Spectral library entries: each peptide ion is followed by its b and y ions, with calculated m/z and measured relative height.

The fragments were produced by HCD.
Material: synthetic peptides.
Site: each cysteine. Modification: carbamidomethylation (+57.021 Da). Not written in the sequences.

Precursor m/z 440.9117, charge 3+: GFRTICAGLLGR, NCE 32
173.116 <20> <y3^2>
175.119 <200> <y1>
205.097 <20> <b2>
229.658 <20> <y4^2>
232.140 <320> <y2>
288.169 <30> <b5^2>
345.224 <809> <y3>
361.198 <90> <b3>
368.184 <20> <b6^2>
373.703 <10> <y7^2>
458.309 <310> <y4>
462.246 <170> <b4>
515.330 <999> <y5>
558.819 <110> <y10^2>
575.330 <310> <b5>
586.367 <689> <y6>
632.353 <20> <y11^2>
735.361 <110> <b6>
746.398 <200> <y7>
806.398 <50> <b7>
863.419 <320> <b8>
976.503 <50> <b9>

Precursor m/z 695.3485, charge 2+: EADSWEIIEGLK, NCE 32
147.113 <200> <y1>
201.087 <130> <b2>
260.197 <90> <y2>
317.218 <430> <y3>
446.261 <420> <y4>
494.279 <30> <y8^2>
559.345 <549> <y5>
589.225 <30> <b5>
672.429 <589> <y6>
718.268 <30> <b6>
801.472 <999> <y7>
831.352 <10> <b7>
987.551 <400> <y8>
1074.583 <250> <y9>
1189.610 <270> <y10>
1260.647 <30> <y11>

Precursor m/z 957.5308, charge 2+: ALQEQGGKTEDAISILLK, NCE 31
147.113 <500> <y1>
185.128 <350> <b2>
260.197 <999> <y2>
313.187 <599> <b3>
373.281 <949> <y3>
442.230 <450> <b4>
486.365 <200> <y4>
570.288 <250> <b5>
573.397 <549> <y5>
579.275 <200> <b11^2>
614.794 <500> <b12^2>
627.310 <150> <b6>
671.336 <250> <b13^2>
684.331 <100> <b7>
686.481 <100> <y6>
714.852 <400> <b14^2>
736.920 <150> <y14^2>
757.518 <350> <y7>
801.441 <200> <y15^2>
812.426 <150> <b8>
865.470 <350> <y16^2>
872.545 <150> <y8>
913.474 <150> <b9>
922.012 <100> <y17^2>
1001.588 <150> <y9>
1042.516 <100> <b10>
1102.635 <450> <y10>
1157.543 <300> <b11>
1228.580 <200> <b12>
1287.752 <150> <y12>
1341.664 <150> <b13>
1344.773 <500> <y13>
1428.697 <150> <b14>
1472.832 <100> <y14>
1541.781 <100> <b15>

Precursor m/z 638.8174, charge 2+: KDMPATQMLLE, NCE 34
148.060 <759> <y1>
244.129 <80> <b2>
261.145 <999> <y2>
322.657 <40> <b6^2>
374.229 <40> <y3>
375.170 <240> <b3>
386.687 <120> <b7^2>
452.207 <140> <b8^2>
472.222 <20> <b4>
505.269 <20> <y4>
508.749 <40> <b9^2>
543.260 <130> <b5>
565.291 <20> <b10^2>
644.307 <80> <b6>
772.366 <689> <b7>
902.465 <40> <y8>
903.406 <729> <b8>
1016.490 <559> <b9>
1129.574 <80> <b10>

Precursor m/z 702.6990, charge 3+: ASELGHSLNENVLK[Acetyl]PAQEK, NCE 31
147.113 <80> <y1>
159.076 <20> <b2>
276.155 <20> <y2>
286.656 <20> <y5^2>
288.119 <40> <b3>
371.708 <40> <y6^2>
404.214 <60> <y3>
428.250 <20> <y7^2>
475.251 <60> <y4>
519.746 <40> <b10^2>
572.304 <999> <y5>
576.768 <110> <b11^2>
595.283 <70> <b6>
626.302 <90> <b12^2>
682.315 <40> <b7>
742.409 <360> <y6>
795.400 <70> <b8>
855.493 <380> <y7>
909.442 <80> <b9>
954.562 <60> <y8>
1038.485 <140> <b10>
1068.605 <20> <y9>
1152.528 <240> <b11>
1251.596 <110> <b12>
1364.680 <100> <b13>

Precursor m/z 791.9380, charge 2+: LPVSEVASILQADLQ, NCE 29
147.076 <999> <y1>
260.160 <480> <y2>
375.187 <90> <y3>
446.225 <70> <y4>
574.283 <90> <y5>
625.356 <110> <b6>
687.367 <90> <y6>
696.393 <120> <b7>
783.425 <220> <b8>
896.509 <619> <b9>
1009.593 <280> <b10>
1137.651 <170> <b11>
1208.688 <80> <b12>
1323.715 <549> <b13>

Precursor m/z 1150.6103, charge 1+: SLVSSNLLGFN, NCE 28
133.061 <50> <y1>
201.123 <90> <b2>
280.129 <70> <y2>
300.192 <110> <b3>
337.151 <70> <y3>
387.224 <100> <b4>
450.235 <210> <y4>
474.256 <70> <b5>
563.319 <190> <y5>
588.299 <170> <b6>
677.362 <70> <y6>
701.383 <999> <b7>
764.394 <60> <y7>
814.467 <370> <b8>
851.426 <90> <y8>
871.488 <160> <b9>
950.494 <290> <y9>
1018.557 <240> <b10>

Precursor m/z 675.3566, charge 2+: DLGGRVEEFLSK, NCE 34
147.113 <420> <y1>
229.118 <100> <b2>
234.145 <999> <y2>
286.140 <20> <b3>
347.229 <190> <y3>
428.712 <70> <b8^2>
494.297 <110> <y4>
499.262 <50> <b5>
502.246 <50> <b9^2>
561.301 <70> <y10^2>
598.331 <20> <b6>
602.304 <30> <b11^2>
617.843 <420> <y11^2>
623.340 <60> <y5>
727.373 <110> <b7>
752.383 <20> <y6>
851.451 <30> <y7>
856.416 <509> <b8>
1003.484 <569> <b9>
1116.568 <410> <b10>
1121.595 <70> <y10>
1203.600 <140> <b11>

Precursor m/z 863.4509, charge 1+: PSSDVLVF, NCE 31
185.092 <70> <b2>
265.155 <20> <y2>
272.124 <70> <b3>
387.151 <999> <b4>
486.219 <749> <b5>
599.304 <579> <b6>
698.372 <140> <b7>

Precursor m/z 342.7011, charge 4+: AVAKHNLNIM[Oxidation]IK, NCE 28
147.113 <999> <y1>
171.113 <589> <b2>
242.150 <60> <b3>
260.197 <619> <y2>
260.662 <120> <y4^2>
311.177 <230> <b6^2>
367.719 <110> <b7^2>
374.225 <70> <y6^2>
399.897 <130> <y10^3>
407.232 <889> <y3>
424.741 <340> <b8^2>
431.247 <60> <y7^2>
481.283 <120> <b9^2>
499.776 <100> <y8^2>
507.304 <50> <b5>
520.316 <250> <y4>
563.824 <50> <y9^2>
599.342 <70> <y10^2>
621.347 <170> <b6>
634.359 <150> <y5>
734.431 <50> <b7>
747.443 <50> <y6>
848.474 <80> <b8>
861.486 <40> <y7>

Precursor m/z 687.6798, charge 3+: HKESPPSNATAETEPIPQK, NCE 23
147.113 <71> <y1>
266.161 <36> <b2>
291.684 <36> <y5^2>
372.224 <999> <y3>
382.190 <36> <b7^2>
406.729 <18> <y7^2>
439.212 <107> <b8^2>
471.251 <18> <y8^2>
474.730 <410> <b9^2>
482.236 <71> <b4>
506.769 <36> <y9^2>
525.254 <446> <b10^2>
557.293 <71> <y10^2>
560.773 <339> <b11^2>
582.361 <553> <y5>
592.812 <18> <y11^2>
625.294 <446> <b12^2>
675.818 <214> <b13^2>
711.404 <161> <y6>
740.339 <482> <b14^2>
763.373 <36> <b7>
788.866 <89> <b15^2>
790.402 <71> <y15^2>
812.451 <410> <y7>
845.408 <785> <b16^2>
877.416 <36> <b8>
941.494 <446> <y8>
948.453 <107> <b9>
957.963 <89> <b18^2>
1012.531 <500> <y9>
1049.501 <54> <b10>
1113.579 <303> <y10>
1120.538 <18> <b11>
1184.616 <36> <y11>

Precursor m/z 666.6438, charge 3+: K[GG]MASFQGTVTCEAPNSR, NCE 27
175.119 <40> <y1>
237.127 <70> <y4^2>
262.151 <20> <y2>
272.646 <30> <y5^2>
374.186 <80> <b2>
376.194 <30> <y3>
404.195 <70> <b6^2>
417.182 <130> <y7^2>
432.705 <40> <b7^2>
445.223 <100> <b3>
467.706 <150> <y8^2>
473.247 <689> <y4>
483.229 <110> <b8^2>
517.240 <20> <y9^2>
532.255 <60> <b4>
544.284 <480> <y5>
583.287 <110> <b10^2>
660.304 <40> <y12^2>
663.302 <40> <b11^2>
673.326 <549> <y6>
679.323 <140> <b5>
807.382 <140> <b6>
833.357 <559> <y7>
864.403 <90> <b7>
934.405 <999> <y8>
965.451 <180> <b8>
1033.473 <170> <y9>
1064.519 <140> <b9>
1134.521 <30> <y10>
1165.567 <40> <b10>
1191.542 <50> <y11>